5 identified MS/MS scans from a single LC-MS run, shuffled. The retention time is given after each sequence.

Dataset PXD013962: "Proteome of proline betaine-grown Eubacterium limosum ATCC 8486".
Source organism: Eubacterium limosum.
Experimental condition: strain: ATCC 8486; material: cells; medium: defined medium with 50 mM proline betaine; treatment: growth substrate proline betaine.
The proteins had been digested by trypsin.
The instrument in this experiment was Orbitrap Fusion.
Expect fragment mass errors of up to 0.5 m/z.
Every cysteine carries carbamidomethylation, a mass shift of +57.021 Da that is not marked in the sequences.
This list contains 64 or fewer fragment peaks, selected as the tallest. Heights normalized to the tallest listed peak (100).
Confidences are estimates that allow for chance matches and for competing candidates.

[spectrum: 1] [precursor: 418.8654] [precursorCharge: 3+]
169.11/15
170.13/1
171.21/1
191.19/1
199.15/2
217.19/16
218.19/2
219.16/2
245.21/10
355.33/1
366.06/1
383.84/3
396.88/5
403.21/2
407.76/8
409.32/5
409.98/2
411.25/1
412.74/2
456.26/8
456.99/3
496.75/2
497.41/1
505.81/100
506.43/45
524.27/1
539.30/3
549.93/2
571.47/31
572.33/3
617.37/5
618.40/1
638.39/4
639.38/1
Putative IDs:
#1 LMVSYHDFDK - 99%
Fragment annotation:
m/z 217.19: a2+
m/z 245.21: b2+
m/z 403.21: a4+
m/z 409.32: y3+
m/z 412.74: y6++
m/z 456.26: y7++
m/z 505.81: y8++
m/z 571.47: y9++
Elution time: 24.8 minutes

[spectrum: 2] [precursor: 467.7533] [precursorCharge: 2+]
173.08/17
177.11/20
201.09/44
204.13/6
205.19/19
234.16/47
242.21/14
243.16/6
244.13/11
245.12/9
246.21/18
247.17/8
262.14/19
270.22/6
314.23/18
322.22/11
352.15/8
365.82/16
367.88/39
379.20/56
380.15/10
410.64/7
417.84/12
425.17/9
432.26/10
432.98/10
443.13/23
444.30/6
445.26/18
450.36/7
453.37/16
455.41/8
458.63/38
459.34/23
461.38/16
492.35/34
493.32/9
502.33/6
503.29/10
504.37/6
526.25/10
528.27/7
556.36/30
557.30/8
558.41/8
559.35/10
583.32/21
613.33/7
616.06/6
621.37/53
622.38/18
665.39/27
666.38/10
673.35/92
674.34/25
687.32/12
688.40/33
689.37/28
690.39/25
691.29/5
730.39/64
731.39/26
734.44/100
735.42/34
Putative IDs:
#1 AEIELGFR - 99%
Fragment annotation:
m/z 173.08: a2+
m/z 201.09: b2+
m/z 314.23: b3+
m/z 322.22: y2+
m/z 367.88: y6++
m/z 379.20: y3+
m/z 380.15: y3+ 13C
m/z 425.17: b4-H2O+
m/z 432.26: y7++
m/z 458.63: parent-H2O++
m/z 492.35: y4+
m/z 493.32: y4+ 13C
m/z 528.27: a5+
m/z 556.36: b5+
m/z 557.30: b5+ 13C
m/z 613.33: b6+
m/z 621.37: y5+
m/z 622.38: y5+ 13C
m/z 734.44: y6+
m/z 735.42: y6+ 13C
Elution time: 27.2 minutes

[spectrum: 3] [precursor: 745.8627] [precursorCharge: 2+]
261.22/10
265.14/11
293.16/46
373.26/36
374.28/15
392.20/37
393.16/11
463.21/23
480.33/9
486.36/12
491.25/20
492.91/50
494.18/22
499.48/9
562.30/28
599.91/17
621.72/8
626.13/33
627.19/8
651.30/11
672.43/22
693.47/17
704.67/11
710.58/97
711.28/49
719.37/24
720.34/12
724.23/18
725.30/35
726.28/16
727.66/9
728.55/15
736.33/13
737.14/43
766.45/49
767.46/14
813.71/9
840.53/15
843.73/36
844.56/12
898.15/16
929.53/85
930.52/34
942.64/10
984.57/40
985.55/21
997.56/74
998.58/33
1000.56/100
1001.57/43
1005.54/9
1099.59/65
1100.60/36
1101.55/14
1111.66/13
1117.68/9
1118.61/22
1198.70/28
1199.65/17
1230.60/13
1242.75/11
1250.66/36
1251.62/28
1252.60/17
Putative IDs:
#1 YEVVAYDNYLNK - 99%
Fragment annotation:
m/z 261.22: y2+
m/z 265.14: a2+
m/z 293.16: b2+
m/z 392.20: b3+
m/z 393.16: b3+ 13C
m/z 463.21: a4+
m/z 491.25: b4+
m/z 562.30: b5+
m/z 599.91: y10++
m/z 651.30: y5+
m/z 725.30: b6+
m/z 726.28: b6+ 13C
m/z 737.14: parent-H2O++
m/z 766.45: y6+
m/z 767.46: y6+ 13C
m/z 840.53: b7+
m/z 929.53: y7+
m/z 930.52: y7+ 13C
m/z 1000.56: y8+
m/z 1001.57: y8+ 13C
m/z 1099.59: y9+
m/z 1100.60: y9+ 13C
m/z 1198.70: y10+
m/z 1199.65: y10+ 13C
m/z 1230.60: b10+
Elution time: 27.9 minutes

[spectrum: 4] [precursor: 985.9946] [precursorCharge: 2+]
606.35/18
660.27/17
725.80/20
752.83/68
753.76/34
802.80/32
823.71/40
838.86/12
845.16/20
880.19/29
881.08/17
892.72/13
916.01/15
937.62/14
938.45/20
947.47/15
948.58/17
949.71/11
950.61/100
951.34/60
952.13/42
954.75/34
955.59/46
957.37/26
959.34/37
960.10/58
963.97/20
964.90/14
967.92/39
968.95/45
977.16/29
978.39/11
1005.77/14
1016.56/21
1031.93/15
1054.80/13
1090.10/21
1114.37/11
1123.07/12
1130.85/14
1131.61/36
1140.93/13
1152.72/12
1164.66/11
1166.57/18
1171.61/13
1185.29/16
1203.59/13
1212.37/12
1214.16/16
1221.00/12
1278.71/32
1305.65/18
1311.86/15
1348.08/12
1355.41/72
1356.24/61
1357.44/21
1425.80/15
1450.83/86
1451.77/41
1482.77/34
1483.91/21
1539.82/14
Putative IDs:
#1 VLLYGFFDNLENNGLDK - 99%
Fragment annotation:
m/z 660.27: y6+
m/z 823.71: y14++
m/z 880.19: y15++
m/z 937.62: b8-H2O+
m/z 955.59: b8+
m/z 977.16: parent-H2O++
m/z 1016.56: y9+
m/z 1131.61: y10+
m/z 1164.66: b10-H2O+
m/z 1278.71: y11+
m/z 1311.86: b11+
m/z 1425.80: y12+ or b12+
m/z 1482.77: y13+
m/z 1483.91: y13+ 13C
m/z 1539.82: b13+
Elution time: 38.4 minutes

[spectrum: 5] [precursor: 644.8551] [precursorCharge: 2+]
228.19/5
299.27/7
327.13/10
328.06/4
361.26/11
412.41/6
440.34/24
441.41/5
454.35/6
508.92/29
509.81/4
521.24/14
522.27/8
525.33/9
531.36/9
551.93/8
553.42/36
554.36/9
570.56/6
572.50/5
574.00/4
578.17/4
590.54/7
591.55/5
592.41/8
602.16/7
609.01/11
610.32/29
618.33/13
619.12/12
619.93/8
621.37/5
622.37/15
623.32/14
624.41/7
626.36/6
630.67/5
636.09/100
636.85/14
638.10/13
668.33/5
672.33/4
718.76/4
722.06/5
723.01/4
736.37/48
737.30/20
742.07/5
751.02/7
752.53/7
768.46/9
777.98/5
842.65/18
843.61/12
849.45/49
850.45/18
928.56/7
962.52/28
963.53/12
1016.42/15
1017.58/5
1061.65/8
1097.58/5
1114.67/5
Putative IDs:
#1 AGVVILNTCSVR - 99%
Fragment annotation:
m/z 228.19: b3+
m/z 299.27: a4+
m/z 327.13: b4+
m/z 361.26: y3+
m/z 412.41: a5+
m/z 440.34: b5+
m/z 441.41: b5+ 13C
m/z 521.24: y4+
m/z 531.36: y9++
m/z 553.42: b6+
m/z 554.36: b6+ 13C
m/z 622.37: y5+
m/z 636.09: parent-H2O++
m/z 736.37: y6+
m/z 737.30: y6+ 13C
m/z 768.46: b8+
m/z 849.45: y7+
m/z 850.45: y7+ 13C
m/z 928.56: b9+
m/z 962.52: y8+
m/z 963.53: y8+ 13C
m/z 1061.65: y9+
m/z 1097.58: b11-NH3+
m/z 1114.67: b11+
Elution time: 25.8 minutes